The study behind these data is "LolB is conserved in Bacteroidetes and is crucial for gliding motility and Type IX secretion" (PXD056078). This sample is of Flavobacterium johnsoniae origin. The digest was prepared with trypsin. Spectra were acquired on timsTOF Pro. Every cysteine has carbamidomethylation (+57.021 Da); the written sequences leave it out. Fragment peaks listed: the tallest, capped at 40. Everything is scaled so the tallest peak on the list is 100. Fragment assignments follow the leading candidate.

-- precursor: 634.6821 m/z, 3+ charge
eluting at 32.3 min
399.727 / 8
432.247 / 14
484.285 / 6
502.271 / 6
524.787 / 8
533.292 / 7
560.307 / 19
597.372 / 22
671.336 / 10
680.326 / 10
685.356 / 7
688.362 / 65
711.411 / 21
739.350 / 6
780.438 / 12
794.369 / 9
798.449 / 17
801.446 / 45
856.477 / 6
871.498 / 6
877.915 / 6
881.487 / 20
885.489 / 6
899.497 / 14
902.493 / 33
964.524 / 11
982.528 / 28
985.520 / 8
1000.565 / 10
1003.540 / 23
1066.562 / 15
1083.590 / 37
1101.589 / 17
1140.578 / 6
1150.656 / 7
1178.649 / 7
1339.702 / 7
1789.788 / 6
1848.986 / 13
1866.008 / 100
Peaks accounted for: 560.307 -> y5, 688.362 -> y6, 801.446 -> y7, 902.493 -> y8, 1003.540 -> y9, 502.271 -> y9^2, 484.285 -> b4, 597.372 -> b5, 711.411 -> b6, 798.449 -> b7, 399.727 -> b7^2, 899.497 -> b8, 1101.589 -> b10, 671.336 -> y6-17, 780.438 -> b7-18, 881.487 -> b8-18, 982.528 -> b9-18, 871.498 -> a8
Likeliest peptide: VRDLLNSTTTLQEVNAK (firm, 99%)
PTMs: none
Monoisotopic mass: 1901.0218 Da
Share of listed intensity explained: 55%
Cleavages seen: 9 of 16
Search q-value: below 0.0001
Protein's organism: Flavobacterium johnsoniae
Neutral mass: 1901.024 Da